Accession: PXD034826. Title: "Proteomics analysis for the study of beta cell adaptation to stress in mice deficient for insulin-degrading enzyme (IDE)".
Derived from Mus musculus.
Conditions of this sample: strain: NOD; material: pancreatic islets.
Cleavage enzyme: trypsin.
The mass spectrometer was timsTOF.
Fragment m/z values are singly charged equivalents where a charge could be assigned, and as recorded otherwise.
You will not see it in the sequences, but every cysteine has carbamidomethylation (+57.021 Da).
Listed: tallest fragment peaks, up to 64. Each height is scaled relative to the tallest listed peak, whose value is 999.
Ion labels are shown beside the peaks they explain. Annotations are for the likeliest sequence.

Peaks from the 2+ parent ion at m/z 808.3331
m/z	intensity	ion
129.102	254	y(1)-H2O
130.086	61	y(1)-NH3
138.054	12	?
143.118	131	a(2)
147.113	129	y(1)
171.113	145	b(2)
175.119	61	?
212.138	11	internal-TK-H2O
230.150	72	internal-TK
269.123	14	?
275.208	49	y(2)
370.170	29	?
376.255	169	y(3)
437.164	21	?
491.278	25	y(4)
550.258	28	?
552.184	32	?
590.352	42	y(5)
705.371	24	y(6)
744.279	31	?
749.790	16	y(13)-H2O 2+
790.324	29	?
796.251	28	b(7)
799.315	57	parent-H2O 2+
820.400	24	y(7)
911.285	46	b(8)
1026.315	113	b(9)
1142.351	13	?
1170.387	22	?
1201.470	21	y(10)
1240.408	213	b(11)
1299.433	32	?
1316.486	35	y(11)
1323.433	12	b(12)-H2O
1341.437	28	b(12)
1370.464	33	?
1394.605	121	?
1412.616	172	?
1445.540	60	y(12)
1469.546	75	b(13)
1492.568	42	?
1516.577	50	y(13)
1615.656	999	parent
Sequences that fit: {"VAEDDEDDDVDTKK and a sodium ion in place of a proton (+21.982 Da), position not fixed by the fragments": "90%"}